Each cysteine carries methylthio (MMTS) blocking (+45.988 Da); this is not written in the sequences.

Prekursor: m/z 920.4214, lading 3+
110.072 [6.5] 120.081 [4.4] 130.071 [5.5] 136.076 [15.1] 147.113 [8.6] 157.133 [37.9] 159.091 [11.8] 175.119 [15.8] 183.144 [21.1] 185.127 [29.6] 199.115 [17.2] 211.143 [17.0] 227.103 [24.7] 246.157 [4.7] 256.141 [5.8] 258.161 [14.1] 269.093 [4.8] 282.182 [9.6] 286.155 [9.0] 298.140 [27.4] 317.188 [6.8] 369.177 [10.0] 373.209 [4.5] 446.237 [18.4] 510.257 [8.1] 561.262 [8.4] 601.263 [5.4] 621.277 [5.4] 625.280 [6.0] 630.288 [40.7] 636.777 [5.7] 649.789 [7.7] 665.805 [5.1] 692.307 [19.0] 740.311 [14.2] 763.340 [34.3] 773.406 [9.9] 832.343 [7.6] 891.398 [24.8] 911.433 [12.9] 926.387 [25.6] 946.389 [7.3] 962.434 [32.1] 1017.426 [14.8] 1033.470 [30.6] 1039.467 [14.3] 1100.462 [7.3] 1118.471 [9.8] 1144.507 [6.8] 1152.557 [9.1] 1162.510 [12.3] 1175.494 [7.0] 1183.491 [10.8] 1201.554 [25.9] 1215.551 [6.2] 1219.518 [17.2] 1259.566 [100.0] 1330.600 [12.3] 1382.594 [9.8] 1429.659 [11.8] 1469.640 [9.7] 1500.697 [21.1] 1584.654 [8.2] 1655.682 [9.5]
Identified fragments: y1 +R 175.119 | y2 +A 246.157 | y3 +A 317.188 | y4 +E 446.237 | y5 +D 561.262 | y6 +M 692.307 | y7 +A 763.340 | y8 +Q 891.398 | y9 +A 962.434 | y10 +A 1033.470 | y11 +E 1162.510 | y12 +P 1259.566 | y12 2+ 630.288 | y13 +A 1330.600 | y13 2+ 665.805 | b2 +WV 286.155 | b6 832.343 | b7 +N 946.389 | b8 +A 1017.426 | b9 +T 1118.471 | b10 +T 1219.518 | b12 +PL 1429.659 | b13 +A 1500.697 | y11-H2O 1144.507 | y12-H2O 2+ 621.277 | b9-H2O 1100.462 | b10-H2O 2+ 601.263 | b11-H2O 2+ 649.789 | a2 258.161 | int LA-CO 157.133 | int LA 185.127 | int PL 211.143 | int PE 227.103 | int PLA 282.182 | int APE 298.140 | int APEA 369.177 | immonium H 110.072 | immonium Y 136.076 | immonium W 159.091
Candidates, best first:
1. WVYMDHNATTPLAPEAAQAMDEAAR (prob. 99%)
Formula: C119H179N33O39S2
Monoisotopic mass: 2758.2479 Da
Precursor error: -2.0 ppm
Cleavages seen: 19 of 24
Source protein: Selenocysteine lyase (SCLY, A0A8V1A7S2)
Position in protein: 46-70
Taxon: Gallus gallus

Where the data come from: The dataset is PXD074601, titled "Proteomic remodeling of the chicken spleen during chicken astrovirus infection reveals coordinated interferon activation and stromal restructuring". Organism(s): Gallus gallus. Peptides were produced with trypsin as the protease. Spectra were acquired on Q Exactive.